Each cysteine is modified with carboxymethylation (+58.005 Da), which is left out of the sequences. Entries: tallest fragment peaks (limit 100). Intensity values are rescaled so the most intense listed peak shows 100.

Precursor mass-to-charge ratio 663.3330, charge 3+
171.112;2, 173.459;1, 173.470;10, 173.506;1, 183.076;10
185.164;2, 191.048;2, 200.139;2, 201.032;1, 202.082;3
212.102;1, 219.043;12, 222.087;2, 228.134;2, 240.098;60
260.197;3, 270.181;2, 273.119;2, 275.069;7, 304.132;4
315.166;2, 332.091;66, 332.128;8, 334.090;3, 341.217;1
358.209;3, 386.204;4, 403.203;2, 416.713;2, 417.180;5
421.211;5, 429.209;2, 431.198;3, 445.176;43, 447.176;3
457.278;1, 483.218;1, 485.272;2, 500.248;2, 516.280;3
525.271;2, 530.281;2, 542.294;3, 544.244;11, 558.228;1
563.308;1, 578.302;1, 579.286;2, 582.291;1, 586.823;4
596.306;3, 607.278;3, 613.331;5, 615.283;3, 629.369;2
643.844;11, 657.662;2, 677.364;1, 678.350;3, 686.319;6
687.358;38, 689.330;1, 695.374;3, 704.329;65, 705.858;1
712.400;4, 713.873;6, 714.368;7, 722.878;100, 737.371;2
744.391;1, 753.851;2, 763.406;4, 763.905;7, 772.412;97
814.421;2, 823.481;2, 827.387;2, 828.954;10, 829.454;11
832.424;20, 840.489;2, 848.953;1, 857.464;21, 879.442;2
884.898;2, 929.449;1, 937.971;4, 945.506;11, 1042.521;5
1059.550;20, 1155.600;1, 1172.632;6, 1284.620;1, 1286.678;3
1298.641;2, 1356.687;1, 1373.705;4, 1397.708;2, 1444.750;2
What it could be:
1. [+42.0106]-ACGLVASNLNLKPGECLK (confidence 99%)
PTMs: acetylation on the N-terminus | Elemental formula: C84H142N22O29S2 | Intensity explained: 80% | Cleavages seen: 15 of 17 | Neutral mass: 1986.977 Da | Residues whose order the peaks leave open: G14-E15, L17-K18
Fragment matches: internal-GL = 171.112 | internal-CG-CO = 191.048 | internal-NL-CO = 200.139 | internal-SN = 202.082 | internal-CG = 219.043 | internal-NL = 228.134 | y2 = 260.197 | internal-GLV = 270.181 | internal-ASN = 273.119 | b2 = 275.069 | internal-SNL = 315.166 | b3 = 332.091 | internal-CGL = 332.128 | internal-LNL = 341.217 | internal-ASNL = 386.204 | y3-H2O = 403.203 | y7^2+ = 416.713 | a4 = 417.180 | y3 = 421.211 | internal-SNLN = 429.209 | internal-CGLV = 431.198 | b4 = 445.176 | y9^2+ = 530.281 | b5 = 544.244 | y10-NH3^2+ = 578.302 | y10^2+ = 586.823 | y5 = 607.278 | b6 = 615.283 | y11^2+ = 643.844 | parent-NH3^3+ = 657.662 | y12-H2O^2+ = 678.350 | y6-H2O = 686.319 | y12^2+ = 687.358 | y6 = 704.329 | y13-H2O^2+ = 713.873 | y13-NH3^2+ = 714.368 | y13^2+ = 722.878 | y14-H2O^2+ = 763.406 | y14-NH3^2+ = 763.905 | y14^2+ = 772.412 | y7-H2O = 814.421 | y15^2+ = 828.954 | y15^2+ M+1 = 829.454 | y7 = 832.424 | y16-NH3^2+ = 848.953 | y16^2+ = 857.464 | b9 = 929.449 | y17^2+ = 937.971 | y8 = 945.506 | y9-NH3 = 1042.521 | y9 = 1059.550 | y10-NH3 = 1155.600 | y10 = 1172.632 | y11 = 1286.678 | y12-NH3 = 1356.687 | y12 = 1373.705 | y13 = 1444.750

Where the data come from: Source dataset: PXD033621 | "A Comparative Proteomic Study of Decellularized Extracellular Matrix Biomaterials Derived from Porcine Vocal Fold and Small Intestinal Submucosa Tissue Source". The sample was taken from Sus scrofa. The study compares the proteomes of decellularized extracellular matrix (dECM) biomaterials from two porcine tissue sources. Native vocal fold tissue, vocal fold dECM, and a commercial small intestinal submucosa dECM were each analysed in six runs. Sample details: material: vocal fold; treatment: decellularized. Digest: trypsin. The data come from Orbitrap Fusion.